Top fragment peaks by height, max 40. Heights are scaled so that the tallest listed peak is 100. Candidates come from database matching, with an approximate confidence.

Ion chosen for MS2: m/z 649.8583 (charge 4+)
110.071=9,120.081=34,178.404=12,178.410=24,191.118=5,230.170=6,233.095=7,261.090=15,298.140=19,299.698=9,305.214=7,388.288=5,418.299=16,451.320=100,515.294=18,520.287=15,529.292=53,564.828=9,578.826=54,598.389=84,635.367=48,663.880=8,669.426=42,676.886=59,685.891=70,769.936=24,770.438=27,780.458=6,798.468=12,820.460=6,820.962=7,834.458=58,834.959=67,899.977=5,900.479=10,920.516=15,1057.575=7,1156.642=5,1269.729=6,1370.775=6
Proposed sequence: [+304.2071]-LPNFGSHVLTPAEMEAFK[+304.2071] [near certain]
Modifications: a TMTpro tag on the N-terminus and a TMTpro tag on K18
Molecular formula: C107[13C]14H188N24[15N]4O32S
Precursor error: +0.9 ppm
Explained intensity: 90%
Protein match: GTPase-activating protein and VPS9 domain-containing protein 1 (GAPVD1, Q14C86)
Taxon: Homo sapiens
Order not fixed by the main ion series: P2-S6, P11-A12
Assigned peaks:
mz,ion
451.320,y1
598.389,y2
685.891,b10++
834.959,b13++ isotope
676.886,b10-H2O++
834.458,b13++
578.826,b8++
529.292,b7++
635.367,b9++
669.426,y3
120.081,F immonium
770.438,b12++ isotope
769.936,b12++
298.140,PAE internal
418.299,b1
261.090,EM internal
920.516,b6
520.287,b7-H2O++
798.468,y4
900.479,b14++ isotope
299.698,y2++
110.071,H immonium
305.214,intact tag
1057.575,b7
233.095,EM-CO internal
1370.775,b10
1269.729,b9
780.458,y4-H2O
1156.642,b8
899.977,b14++

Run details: Source species: Homo sapiens. The study tests whether degrading MDM2 (KTX-049, KT-253) activates p53 more potently than inhibiting it (DS-3032) in Merkel cell carcinoma. In this dataset, virus-positive MCC cell lines MKL-1 and WaGa were treated in triplicate with DMSO, KTX-049 or DS-3032 for 1 or 24 h. Their proteomes were profiled by TMT multiplexing, with each run being one fraction of a cell-line plex. Digestion enzyme: trypsin. The mass spectrometer used was Orbitrap Fusion Lumos, with HCD as the fragmentation method.